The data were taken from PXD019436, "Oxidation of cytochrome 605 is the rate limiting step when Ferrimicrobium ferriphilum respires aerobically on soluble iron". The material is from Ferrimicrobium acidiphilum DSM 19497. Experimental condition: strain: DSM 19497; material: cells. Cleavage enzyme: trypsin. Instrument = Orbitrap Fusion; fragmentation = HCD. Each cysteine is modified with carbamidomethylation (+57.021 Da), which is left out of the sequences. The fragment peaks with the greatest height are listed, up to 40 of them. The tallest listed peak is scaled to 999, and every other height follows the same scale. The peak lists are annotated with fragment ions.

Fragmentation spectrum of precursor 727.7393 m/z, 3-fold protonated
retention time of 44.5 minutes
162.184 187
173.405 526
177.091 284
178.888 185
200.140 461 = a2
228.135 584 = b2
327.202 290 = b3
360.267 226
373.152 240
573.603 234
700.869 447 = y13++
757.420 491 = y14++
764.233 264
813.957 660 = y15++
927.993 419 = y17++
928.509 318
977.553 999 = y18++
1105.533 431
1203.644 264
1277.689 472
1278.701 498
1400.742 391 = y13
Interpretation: NLVDIILTNNGFSVHNLGIK
Posterior probability: 0.90
Chemical formula: C98H161N27O29; Monoisotopic mass: 2180.1954 Da; Matched intensity: 53%; Cleavages seen: 5 of 19; Protein match: Methionine synthase (metH, A0A0D8FYZ1); Protein positions: 737-756; Precursor neutral mass: 2180.196 Da